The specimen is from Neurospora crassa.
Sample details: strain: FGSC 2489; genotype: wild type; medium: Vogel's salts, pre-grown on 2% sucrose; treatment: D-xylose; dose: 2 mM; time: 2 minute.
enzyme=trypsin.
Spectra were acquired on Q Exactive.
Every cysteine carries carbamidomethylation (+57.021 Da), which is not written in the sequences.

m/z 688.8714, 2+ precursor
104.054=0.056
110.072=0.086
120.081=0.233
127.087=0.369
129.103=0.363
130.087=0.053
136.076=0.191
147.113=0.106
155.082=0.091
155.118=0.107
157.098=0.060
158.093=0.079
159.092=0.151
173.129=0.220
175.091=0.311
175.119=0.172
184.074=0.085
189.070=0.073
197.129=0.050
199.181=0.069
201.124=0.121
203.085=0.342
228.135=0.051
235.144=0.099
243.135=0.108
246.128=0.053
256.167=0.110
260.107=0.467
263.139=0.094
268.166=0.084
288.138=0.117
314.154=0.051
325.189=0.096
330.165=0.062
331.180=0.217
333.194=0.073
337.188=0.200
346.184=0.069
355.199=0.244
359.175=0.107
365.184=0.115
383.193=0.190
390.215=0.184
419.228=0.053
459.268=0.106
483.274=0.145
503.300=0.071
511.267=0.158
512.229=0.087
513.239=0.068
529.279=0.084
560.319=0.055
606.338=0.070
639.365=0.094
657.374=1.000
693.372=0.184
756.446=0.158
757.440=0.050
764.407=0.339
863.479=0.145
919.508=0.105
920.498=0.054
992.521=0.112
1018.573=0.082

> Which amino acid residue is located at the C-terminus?
Lysine [K].

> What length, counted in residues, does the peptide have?
13 amino acid residues.

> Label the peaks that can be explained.
y1 at 147.11 | y2 at 333.19 | y3 at 390.22 | y4 at 503.30 | y5 at 560.32 | y6 at 657.37 | y7 at 756.45 | y8 at 919.51 | y9 at 1018.57 | b2 at 203.09 | b3 at 260.11 | b4 at 359.18 | y1-18 at 129.10 | y1-17 at 130.09 | a2 at 175.09 | a4 at 331.18 | internal GLG at 228.14 | internal GVV at 256.17 | internal PGL at 268.17 | internal MGV at 288.14 | internal PGLG at 325.19 | internal GVVY at 419.23 | internal PGLGW at 511.27 | imm(M) at 104.05 | imm(Y) at 136.08 | imm(W) at 159.09

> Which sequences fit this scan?
  AMGVVYVPGLGWK (99%)

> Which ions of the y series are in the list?
y1, y2, y3, y4, y5, y6, y7, y8 and y9.

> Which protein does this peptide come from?
Ubiquinone biosynthesis O-methyltransferase, mitochondrial (COQ3, Q7S214), residues 308 to 320.

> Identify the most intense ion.
The peak at m/z 657.374 comes from y6, that is, the last 6 residues (PGLGWK), charge 1+.